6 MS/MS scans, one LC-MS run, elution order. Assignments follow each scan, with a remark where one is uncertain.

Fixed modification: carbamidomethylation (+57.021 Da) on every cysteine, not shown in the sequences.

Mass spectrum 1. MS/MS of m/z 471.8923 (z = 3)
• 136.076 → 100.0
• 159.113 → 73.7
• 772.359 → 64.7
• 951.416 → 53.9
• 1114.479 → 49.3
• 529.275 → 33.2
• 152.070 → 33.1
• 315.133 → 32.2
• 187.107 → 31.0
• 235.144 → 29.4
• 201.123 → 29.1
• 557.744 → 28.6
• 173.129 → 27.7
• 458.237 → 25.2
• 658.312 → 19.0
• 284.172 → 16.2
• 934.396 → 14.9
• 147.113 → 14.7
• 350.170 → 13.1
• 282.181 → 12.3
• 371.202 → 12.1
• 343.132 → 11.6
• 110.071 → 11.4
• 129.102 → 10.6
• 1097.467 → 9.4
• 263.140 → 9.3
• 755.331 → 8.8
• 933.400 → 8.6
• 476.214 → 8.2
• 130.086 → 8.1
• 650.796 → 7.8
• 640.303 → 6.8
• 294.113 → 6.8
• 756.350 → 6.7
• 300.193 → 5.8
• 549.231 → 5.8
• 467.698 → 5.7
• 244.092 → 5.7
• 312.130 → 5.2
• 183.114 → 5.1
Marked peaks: none
Suggested sequence: unknown

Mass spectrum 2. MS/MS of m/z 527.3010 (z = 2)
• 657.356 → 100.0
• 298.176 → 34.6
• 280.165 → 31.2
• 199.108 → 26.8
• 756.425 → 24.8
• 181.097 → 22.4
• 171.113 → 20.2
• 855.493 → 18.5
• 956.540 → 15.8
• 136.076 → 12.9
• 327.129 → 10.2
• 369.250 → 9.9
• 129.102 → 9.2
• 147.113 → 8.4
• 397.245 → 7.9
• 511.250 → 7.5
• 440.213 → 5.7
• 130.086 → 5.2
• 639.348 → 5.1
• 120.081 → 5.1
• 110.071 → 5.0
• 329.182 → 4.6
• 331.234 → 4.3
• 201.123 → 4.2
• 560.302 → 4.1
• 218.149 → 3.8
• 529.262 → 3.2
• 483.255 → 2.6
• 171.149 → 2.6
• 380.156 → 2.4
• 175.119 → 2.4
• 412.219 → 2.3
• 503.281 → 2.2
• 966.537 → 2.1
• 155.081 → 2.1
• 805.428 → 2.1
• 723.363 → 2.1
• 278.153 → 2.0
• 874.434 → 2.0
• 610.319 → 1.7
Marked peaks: 147.113 -> y1 +K, 218.149 -> y2 +A, 331.234 -> y3 +L, 503.281 -> y5 +GD, 560.302 -> y6 +G, 657.356 -> y7 +P, 329.182 -> y7^2, 756.425 -> y8 +V, 855.493 -> y9 +V, 956.540 -> y10 +T, 199.108 -> b2 +PT, 298.176 -> b3 +V, 397.245 -> b4 +V, 723.363 -> b8, 129.102 -> y1-18, 130.086 -> y1-17, 201.123 -> y2-17, 639.348 -> y7-18, 181.097 -> b2-18, 280.165 -> b3-18, 171.113 -> a2, 369.250 -> a4, 155.081 -> int. PG, 327.129 -> int. PGGD, 440.213 -> int. PGGDL, 511.250 -> int. PGGDLA
Suggested sequence: PTVVPGGDLAK
Match confidence: 0.99
Formula: C47H80N12O15 | Error: +0.8 ppm | Explained intensity: 89% | Cleavage: one end was not made by the enzyme

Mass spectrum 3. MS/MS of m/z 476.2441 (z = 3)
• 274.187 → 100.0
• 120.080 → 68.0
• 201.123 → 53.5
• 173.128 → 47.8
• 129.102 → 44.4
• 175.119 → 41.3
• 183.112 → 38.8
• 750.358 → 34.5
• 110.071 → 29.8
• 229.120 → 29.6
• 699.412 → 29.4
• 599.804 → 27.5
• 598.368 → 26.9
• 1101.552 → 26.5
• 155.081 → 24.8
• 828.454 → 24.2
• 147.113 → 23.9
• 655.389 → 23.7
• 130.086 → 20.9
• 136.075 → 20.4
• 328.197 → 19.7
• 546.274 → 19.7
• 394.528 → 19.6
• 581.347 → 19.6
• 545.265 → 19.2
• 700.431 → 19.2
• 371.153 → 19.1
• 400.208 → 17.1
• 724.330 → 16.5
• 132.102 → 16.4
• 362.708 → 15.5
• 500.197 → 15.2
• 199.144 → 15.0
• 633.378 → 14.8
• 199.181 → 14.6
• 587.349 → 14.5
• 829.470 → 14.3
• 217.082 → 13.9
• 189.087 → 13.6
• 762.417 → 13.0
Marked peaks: 175.119 -> y1 +R, 274.187 -> y2 +V, 598.368 -> y5 +QT[Dehydrated]L, 699.412 -> y6 +T, 828.454 -> y7 +E, 1101.552 -> y10 +GSE, 599.804 -> y11^2 +P, 400.208 -> y11^3, 229.120 -> b2 +LD, 581.347 -> y5-17, 201.123 -> a2, 371.153 -> int. PGSE, 500.197 -> int. PGSEE
Suggested sequence: LDPGSEETQT[Dehydrated]LVR
Match confidence: 0.85
Formula: C60H99N17O23 | Error: +0.3 ppm | Explained intensity: 40%

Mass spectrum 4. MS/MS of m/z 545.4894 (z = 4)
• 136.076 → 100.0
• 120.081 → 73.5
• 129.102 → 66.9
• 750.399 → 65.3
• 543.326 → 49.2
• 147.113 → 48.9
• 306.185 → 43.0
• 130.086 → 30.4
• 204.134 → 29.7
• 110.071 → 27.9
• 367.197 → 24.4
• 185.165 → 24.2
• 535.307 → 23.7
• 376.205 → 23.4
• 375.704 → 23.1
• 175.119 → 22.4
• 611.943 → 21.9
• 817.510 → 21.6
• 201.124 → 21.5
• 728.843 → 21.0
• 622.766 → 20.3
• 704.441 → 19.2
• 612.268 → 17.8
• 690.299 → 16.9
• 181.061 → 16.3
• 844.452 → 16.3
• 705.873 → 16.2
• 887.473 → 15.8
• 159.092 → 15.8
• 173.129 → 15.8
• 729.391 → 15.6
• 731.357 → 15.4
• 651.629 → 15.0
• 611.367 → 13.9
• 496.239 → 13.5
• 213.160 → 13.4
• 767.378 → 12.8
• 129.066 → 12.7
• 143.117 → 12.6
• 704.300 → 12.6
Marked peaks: 147.113 -> y1 +K, 204.134 -> y2 +G, 367.197 -> y3 +Y, 496.239 -> y4 +E, 728.843 -> y11^2, 651.629 -> y15^3, 622.766 -> b10^2, 704.300 -> b11^2 +Y, 129.102 -> y1-18, 130.086 -> y1-17, 110.071 -> imm(H), 120.081 -> imm(F), 136.076 -> imm(Y)
Suggested sequence: [Glu->pyro-Glu]-EDTEEHHLRDYFEEYGK
Match confidence: 0.65

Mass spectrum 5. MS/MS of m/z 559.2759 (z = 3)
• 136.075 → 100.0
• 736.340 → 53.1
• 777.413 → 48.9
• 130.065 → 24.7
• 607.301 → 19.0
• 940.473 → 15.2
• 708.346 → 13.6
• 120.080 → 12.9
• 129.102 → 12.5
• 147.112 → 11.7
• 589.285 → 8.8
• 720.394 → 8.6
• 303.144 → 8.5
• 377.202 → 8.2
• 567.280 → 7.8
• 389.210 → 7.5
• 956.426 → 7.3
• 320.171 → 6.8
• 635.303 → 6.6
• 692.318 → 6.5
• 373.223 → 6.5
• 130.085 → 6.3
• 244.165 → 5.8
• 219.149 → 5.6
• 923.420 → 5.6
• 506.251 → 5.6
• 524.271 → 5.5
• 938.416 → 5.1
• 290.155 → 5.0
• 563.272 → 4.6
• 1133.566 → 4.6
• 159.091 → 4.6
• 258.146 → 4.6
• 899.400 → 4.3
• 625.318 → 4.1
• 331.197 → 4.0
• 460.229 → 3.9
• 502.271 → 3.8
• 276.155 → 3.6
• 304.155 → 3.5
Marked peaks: none
Suggested sequence: no peptide assigned

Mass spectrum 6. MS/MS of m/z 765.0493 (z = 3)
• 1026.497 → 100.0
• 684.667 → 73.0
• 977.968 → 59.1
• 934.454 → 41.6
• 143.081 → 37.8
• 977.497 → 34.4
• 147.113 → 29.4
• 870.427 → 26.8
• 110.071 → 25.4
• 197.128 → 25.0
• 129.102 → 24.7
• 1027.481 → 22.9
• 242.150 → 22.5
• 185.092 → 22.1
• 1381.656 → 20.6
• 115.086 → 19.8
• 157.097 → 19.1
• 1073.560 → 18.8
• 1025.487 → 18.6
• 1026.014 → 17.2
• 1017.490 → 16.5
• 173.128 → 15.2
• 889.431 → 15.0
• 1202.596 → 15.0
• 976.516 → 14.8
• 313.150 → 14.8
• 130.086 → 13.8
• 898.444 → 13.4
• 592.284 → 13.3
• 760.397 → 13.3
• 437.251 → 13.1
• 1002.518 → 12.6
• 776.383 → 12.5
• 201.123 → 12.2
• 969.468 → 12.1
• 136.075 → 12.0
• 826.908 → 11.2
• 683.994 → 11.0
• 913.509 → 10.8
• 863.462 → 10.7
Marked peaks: none
Suggested sequence: no peptide assigned

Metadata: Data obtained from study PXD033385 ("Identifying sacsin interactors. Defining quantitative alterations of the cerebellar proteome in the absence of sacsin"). The study covers Homo sapiens and Mus musculus. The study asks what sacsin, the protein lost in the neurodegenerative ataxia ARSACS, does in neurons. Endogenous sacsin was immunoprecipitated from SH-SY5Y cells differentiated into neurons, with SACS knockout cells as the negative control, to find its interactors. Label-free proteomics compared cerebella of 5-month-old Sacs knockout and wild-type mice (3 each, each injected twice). Experimental condition: strain: C57BL/6; material: cerebellum; genotype: wild type; extract: whole tissue lysate (8 M urea); method: Orbitrap Exploris 480. Protein digestion was performed with trypsin. The spectra were recorded with HCD fragmentation.